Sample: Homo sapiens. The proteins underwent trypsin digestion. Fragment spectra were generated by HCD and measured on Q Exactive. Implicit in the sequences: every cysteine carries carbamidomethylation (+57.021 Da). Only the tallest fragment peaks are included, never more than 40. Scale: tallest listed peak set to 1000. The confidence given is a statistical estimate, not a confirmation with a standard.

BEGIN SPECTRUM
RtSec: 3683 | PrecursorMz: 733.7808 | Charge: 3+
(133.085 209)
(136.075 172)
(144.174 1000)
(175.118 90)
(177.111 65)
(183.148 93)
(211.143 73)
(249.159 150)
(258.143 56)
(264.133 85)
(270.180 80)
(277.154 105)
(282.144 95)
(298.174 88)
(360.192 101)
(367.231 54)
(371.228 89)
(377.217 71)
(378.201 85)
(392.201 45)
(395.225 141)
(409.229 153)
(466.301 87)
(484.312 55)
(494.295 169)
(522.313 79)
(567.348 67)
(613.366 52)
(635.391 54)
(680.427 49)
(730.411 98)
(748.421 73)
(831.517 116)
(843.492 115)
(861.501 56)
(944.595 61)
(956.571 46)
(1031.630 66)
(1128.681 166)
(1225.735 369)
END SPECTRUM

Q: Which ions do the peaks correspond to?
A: [(136.08, "immonium Y"), (175.12, "y_1"), (183.15, "IP-CO internal"), (211.14, "IP internal"), (249.16, "a_2"), (258.14, "TGV internal"), (264.13, "PPS-H2O internal"), (270.18, "GVL internal"), (277.15, "b_2"), (282.14, "PPS internal"), (298.17, "PSI internal"), (360.19, "b_3-H2O"), (371.23, "LTGV internal"), (378.20, "b_3"), (392.20, "y_3-NH3"), (395.23, "IPPS internal"), (409.23, "y_3"), (494.30, "PPSIV internal"), (522.31, "y_4"), (613.37, "y_11 2+"), (635.39, "y_5"), (730.41, "b_7-H2O"), (748.42, "b_7"), (831.52, "y_7"), (843.49, "b_8-H2O"), (861.50, "b_8"), (944.60, "y_8"), (956.57, "b_9-H2O"), (1031.63, "y_9"), (1128.68, "y_10"), (1225.74, "y_11")]

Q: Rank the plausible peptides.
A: IYTLTGVLIPPSIVPILPHR
Conf.: 99%

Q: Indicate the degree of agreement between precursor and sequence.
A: With a calculated m/z of 733.7803, the error comes to +0.7 ppm.

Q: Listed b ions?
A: b2, b3, b7 and b8.

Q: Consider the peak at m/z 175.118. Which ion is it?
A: The ion at m/z 175.118 is y_1, corresponding to the last residue (R), charge 1+.

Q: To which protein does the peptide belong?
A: Stabilin-2 (STAB2, Q8WWQ8), residues 645 to 664.